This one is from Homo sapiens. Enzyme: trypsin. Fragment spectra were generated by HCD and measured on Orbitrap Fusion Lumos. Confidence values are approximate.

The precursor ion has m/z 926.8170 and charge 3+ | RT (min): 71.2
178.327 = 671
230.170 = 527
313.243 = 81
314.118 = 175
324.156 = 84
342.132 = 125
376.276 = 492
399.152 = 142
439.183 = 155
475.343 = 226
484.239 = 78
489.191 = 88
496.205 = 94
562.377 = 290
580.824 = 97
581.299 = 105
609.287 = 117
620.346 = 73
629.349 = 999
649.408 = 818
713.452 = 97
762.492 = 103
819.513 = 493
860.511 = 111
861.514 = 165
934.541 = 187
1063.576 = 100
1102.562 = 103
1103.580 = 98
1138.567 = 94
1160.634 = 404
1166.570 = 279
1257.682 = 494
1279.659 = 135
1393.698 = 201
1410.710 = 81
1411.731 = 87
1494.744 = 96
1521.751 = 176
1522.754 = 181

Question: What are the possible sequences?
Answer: [+42.0106]-MTGSNEFK[+229.1629]LNQPPEDGISSVK[+229.1629] [99%]

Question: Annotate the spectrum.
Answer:
cleaved tag	230.170
b3-H2O	314.118
int(PPE)	324.156
int(PED)	342.132
y1	376.276
int(PEDG)	399.152
int(PPED)	439.183
y2	475.343
int(PPEDG)	496.205
y3	562.377
y9^2	580.824
int(PPEDGI)	609.287
y10-H2O^2	620.346
y10^2	629.349
y4	649.408
int(K[+229.1629]LNQ)	713.452
y5	762.492
y6	819.513
y7	934.541
y8	1063.576
y9	1160.634
b8	1166.570
y10	1257.682
b9	1279.659
b10	1393.698
b11	1521.751
b11 M+1	1522.754

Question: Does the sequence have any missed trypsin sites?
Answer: 1 skipped, after K8.

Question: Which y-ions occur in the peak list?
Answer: y1, y2, y3, y4, y5, y6, y7, y8, y9 and y10.

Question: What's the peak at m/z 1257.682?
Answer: m/z 1257.682 corresponds to y10, i.e. the last 10 residues (PPEDGISSVK), charge 1+.

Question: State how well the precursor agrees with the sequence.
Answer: The m/z should be 926.8177 in theory, so the error is -0.7 ppm.